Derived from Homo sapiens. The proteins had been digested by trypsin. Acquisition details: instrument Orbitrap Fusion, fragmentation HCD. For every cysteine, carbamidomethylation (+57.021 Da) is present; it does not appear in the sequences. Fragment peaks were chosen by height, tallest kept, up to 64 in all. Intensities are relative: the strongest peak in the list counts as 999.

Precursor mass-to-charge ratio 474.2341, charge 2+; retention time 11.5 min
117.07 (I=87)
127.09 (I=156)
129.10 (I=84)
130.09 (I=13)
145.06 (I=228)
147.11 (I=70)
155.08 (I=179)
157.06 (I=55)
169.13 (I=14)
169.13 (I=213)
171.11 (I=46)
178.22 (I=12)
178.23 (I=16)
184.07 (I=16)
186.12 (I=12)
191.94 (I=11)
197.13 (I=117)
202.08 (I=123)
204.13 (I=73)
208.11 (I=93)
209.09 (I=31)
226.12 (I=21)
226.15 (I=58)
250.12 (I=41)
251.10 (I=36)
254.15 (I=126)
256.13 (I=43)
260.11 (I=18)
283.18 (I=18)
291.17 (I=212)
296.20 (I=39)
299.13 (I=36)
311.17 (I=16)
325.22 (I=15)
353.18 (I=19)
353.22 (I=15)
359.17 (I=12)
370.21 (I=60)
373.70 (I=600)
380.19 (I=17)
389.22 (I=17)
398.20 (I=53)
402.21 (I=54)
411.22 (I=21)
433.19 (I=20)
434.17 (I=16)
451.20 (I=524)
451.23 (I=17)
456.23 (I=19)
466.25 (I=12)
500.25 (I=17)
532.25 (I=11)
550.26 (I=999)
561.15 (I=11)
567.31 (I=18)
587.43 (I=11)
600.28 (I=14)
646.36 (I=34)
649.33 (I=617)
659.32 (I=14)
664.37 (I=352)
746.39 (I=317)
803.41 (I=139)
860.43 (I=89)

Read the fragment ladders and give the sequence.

Precursor m/z = 474.2341, charge = 2+, neutral mass = 946.454 Da.

From the C-terminus, the y series, with water plus one proton (19.018) as its origin:
y1 147.11: +128.09 = K
y2 204.13: +57.02 = G
y3 291.17: +87.04 = S
y4 451.20: +160.03 = C(+57.02)
y5 550.26: +99.06 = V
y6 649.33: +99.07 = V
y7 746.39: +97.06 = P
y8 803.41: +57.02 = G
y9 860.43: +57.02 = G
Last y ion to whole peptide (MH+): 87.03 = S

Beginning at a proton (1.007), read the b ions from the N-terminus:
b2 145.06: +144.05 = perhaps G + S (order unknown)
b3 202.08: +57.02 = G
b4 299.13: +97.05 = P
b5 398.20: +99.07 = V

For the matched peptide, SGGPVVCSGK, the calculated mass is 946.454 Da.

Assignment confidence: 99%
Interpreted peaks:
  117.07 a2+
  127.09 internal GP-CO
  129.10 y1-H2O+
  130.09 y1-NH3+
  145.06 b2+
  147.11 y1+
  155.08 internal GP
  169.13 internal PV-CO
  184.07 b3-H2O+
  186.12 y2-H2O+
  197.13 internal PV
  202.08 b3+
  204.13 y2+
  254.15 internal GPV
  260.11 internal VC
  291.17 y3+
  296.20 internal PVV
  299.13 b4+
  311.17 internal GGPV
  353.22 internal GPVV
  359.17 internal VVC
  370.21 a5+
  373.70 y7++
  380.19 b5-H2O+
  398.20 b5+
  402.21 y8++
  433.19 y4-H2O+
  434.17 y4-NH3+
  451.20 y4+
  456.23 internal PVVC
  532.25 y5-H2O+
  550.26 y5+
  600.28 internal PVVCSG
  649.33 y6+
  746.39 y7+
  803.41 y8+
  860.43 y9+